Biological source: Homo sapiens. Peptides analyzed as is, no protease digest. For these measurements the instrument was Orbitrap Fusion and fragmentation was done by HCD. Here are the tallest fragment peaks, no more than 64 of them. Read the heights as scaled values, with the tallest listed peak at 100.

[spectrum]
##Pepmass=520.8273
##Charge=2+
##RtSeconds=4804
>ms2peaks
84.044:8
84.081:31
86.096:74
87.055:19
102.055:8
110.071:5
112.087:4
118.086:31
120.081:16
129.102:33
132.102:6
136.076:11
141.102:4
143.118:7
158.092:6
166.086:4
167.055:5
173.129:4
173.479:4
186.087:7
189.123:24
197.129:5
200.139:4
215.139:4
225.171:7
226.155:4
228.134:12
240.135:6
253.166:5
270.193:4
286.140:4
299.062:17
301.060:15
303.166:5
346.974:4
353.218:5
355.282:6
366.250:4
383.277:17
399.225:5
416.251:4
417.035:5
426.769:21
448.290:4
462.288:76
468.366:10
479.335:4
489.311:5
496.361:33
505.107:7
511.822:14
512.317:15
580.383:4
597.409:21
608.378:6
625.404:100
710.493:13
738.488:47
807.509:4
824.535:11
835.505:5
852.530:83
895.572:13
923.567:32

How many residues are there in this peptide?
The peptide is 9 residues long.

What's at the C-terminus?
Valine, i.e. V.

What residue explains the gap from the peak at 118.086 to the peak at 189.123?
It works out to 71.037, which fits alanine (A) (residue mass 71.037).

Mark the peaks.
  118.086 y1 +V
  189.123 y2 +A
  303.166 y3 +N
  416.251 y4 +L
  270.193 b2 +RL
  383.277 b3 +L
  496.361 b4 +L
  625.404 b5 +E
  738.488 b6 +L
  852.530 b7 +N
  426.769 b7++
  923.567 b8 +A
  462.288 b8++
  286.140 y3-NH3
  399.225 y4-NH3
  253.166 b2-NH3
  366.250 b3-NH3
  479.335 b4-NH3
  608.378 b5-NH3
  835.505 b7-NH3
  355.282 a3
  468.366 a4
  597.409 a5
  710.493 a6
  824.535 a7
  895.572 a8
  511.822 parent-H2O++
  512.317 parent-NH3++
  158.092 NA-CO internal
  186.087 NA internal
  200.139 LN-CO internal
  228.134 LN internal
  84.044 immonium E-H2O
  86.096 immonium L/I
  87.055 immonium N
  102.055 immonium E
  112.087 immonium R-NH3

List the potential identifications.
RLLLELNAV
Match confidence: secure, 99%
Other contenders: n/a